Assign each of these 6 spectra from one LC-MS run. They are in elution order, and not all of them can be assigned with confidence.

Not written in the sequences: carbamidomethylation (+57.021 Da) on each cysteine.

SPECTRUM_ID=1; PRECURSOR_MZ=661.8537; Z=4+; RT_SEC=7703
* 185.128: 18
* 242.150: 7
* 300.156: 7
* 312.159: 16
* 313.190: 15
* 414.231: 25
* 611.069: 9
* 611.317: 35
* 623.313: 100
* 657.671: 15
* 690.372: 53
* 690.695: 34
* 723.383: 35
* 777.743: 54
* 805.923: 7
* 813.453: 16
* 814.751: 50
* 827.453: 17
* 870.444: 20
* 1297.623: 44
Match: ALQYVVDNDRESLTLVHKGNIMK selected as M+1 0.65 / ALQYVVDNDRESLTIVHKGNIMK selected as M+1 0.25
The I/L forms fit the peaks equally well.
Fragment annotation, assuming the first: y7 827.453; y7++ 414.231; y14++ 813.453; y18+++ 690.372; y19+++ 723.383; y20+++ 777.743; b2 185.128; b3 313.190; internal LQ 242.150

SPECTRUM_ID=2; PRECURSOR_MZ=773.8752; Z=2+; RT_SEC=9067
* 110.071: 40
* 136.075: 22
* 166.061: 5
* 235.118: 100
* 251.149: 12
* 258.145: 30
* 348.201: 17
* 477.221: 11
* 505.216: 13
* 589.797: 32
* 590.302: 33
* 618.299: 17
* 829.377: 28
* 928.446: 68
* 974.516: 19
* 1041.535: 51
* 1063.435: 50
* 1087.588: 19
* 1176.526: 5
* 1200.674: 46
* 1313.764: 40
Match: FGYHLVQTFYRD selected as M+1 0.90
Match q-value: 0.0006
Fragment annotation: y6 829.377; y7 928.446; y8 1041.535; y9++ 589.797; b4 505.216; b5 618.299; a4 477.221; a5 590.302; internal HL 251.149; H immonium 110.071; Y immonium 136.075

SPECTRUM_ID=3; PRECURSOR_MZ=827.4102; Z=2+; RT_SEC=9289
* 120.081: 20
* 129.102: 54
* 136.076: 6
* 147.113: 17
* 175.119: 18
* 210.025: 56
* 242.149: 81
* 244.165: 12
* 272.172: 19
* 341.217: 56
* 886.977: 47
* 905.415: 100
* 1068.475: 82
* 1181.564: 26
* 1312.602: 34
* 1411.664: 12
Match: LQVMIYPVTDASCR selected as M+1 0.90
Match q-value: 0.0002
Fragment annotation: y1 175.119; y8 905.415; y9 1068.475; y10 1181.564; y11 1312.602; y12 1411.664; b2 242.149; b3 341.217; Y immonium 136.076

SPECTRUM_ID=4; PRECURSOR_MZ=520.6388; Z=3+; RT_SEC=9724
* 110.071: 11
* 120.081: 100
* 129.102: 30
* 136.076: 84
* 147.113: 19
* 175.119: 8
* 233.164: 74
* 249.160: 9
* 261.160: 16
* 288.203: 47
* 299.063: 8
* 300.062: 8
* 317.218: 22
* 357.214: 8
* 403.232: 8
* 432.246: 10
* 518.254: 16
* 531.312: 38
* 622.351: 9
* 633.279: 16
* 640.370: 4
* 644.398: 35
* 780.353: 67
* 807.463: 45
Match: EKVPVSIYLVN(deam)GIK 0.98
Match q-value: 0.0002
Fragment annotation: y1 147.113; y3 317.218; y4 432.246; y5 531.312; y6 644.398; y7 807.463; b3 357.214; b6 640.370; b11++ 622.351; y1-H2O 129.102; Y immonium 136.076

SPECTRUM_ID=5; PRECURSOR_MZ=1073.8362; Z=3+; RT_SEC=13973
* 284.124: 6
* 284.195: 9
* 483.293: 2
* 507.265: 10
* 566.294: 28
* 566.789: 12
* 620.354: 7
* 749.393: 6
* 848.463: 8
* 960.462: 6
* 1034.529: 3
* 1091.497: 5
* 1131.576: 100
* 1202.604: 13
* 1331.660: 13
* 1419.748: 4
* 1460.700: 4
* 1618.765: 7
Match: AIVAGASCVMMGSM(ox)FAGTEEAPGEVELFQGR selected as M+1 0.65 / AIVAGASCVMM(ox)GSMFAGTEEAPGEVELFQGR selected as M+1 0.20 / anything else 0.15
Positional isomers that this scan does not fully resolve.
Fragment annotation, assuming the first: y4 507.265; y5 620.354; y6 749.393; y7 848.463; y9 1034.529; y10 1131.576; y10++ 566.294; y11 1202.604; y12 1331.660; y13 1460.700; y15 1618.765; b3 284.195; b6 483.293; b10 960.462; b11 1091.497; internal PGE 284.124

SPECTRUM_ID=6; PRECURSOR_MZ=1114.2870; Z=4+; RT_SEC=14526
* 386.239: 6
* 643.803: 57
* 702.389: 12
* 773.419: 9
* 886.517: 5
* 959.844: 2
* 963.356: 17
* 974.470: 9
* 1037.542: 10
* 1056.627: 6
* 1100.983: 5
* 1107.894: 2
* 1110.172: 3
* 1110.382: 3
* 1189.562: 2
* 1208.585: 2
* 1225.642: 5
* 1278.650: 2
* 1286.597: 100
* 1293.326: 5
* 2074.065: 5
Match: LLQSM(ox)GFDQVFNIVDRPIPCTDCLTDLPSQDQNEDVVR selected as M+3 0.55 / anything else 0.45
Fragment annotation: y8 974.470; y10 1189.562; y11 1286.597; y11++ 643.803

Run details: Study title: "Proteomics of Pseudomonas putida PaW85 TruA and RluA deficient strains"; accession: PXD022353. The sample material stems from Pseudomonas putida KT2440. Sample conditions: strain: PaW85 (KT2440 isogenic); material: whole cells; genotype: rluA deletion; medium: M9 glucose + casamino acids; time: mid-log phase. Digestion enzyme: trypsin. Spectrometer: LTQ Orbitrap XL.